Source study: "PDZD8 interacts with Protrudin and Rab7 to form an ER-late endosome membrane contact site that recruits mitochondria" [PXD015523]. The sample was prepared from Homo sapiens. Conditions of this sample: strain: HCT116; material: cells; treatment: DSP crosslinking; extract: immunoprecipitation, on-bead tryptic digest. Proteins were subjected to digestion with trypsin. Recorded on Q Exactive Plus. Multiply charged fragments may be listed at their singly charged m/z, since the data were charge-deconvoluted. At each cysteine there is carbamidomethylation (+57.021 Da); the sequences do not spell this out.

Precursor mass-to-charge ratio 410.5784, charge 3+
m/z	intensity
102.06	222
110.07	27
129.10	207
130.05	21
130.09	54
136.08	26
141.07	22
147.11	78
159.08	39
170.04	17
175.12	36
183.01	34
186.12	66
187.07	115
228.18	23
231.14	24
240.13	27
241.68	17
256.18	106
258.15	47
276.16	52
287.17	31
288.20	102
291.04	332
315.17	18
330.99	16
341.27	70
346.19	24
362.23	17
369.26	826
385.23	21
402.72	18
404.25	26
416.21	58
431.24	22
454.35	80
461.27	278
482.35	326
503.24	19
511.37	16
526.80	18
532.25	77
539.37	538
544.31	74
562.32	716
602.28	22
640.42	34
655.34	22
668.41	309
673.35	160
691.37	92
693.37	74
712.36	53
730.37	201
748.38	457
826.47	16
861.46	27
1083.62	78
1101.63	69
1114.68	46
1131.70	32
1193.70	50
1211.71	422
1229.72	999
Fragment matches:
102.06,imm(E)
129.10,y1-H2O
130.09,y1-NH3
141.07,int. TG-H2O
147.11,y1
159.08,int. TG
186.12,int. GK
187.07,int. GE
228.18,a2
231.14,y4²⁺
241.68,b4²⁺
256.18,b2
258.15,y2-H2O
276.16,y2
287.17,int. TGK
315.17,int. GKE
341.27,a3
346.19,y6²⁺
369.26,b3
385.23,b7²⁺
404.25,y3
416.21,int. ETGK
431.24,y8²⁺
454.35,a4
461.27,y4
482.35,b4
511.37,a5
539.37,b5
544.31,y5-H2O
562.32,y5
640.42,a6
668.41,b6
673.35,y6-H2O
691.37,y6
730.37,y7-H2O
748.38,y7
826.47,b8
861.46,y8
1083.62,b10
1229.72,precursor
Best match: RVLLGETGKEK
Confidence: 99%
Also possible: n/a
Mods: none; Precursor mass error: -0.5 ppm; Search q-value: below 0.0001; Source protein: Small ribosomal subunit protein uS17 (RPS11, P62280); Organism: Homo sapiens; Residues the ladder does not order: R1-V2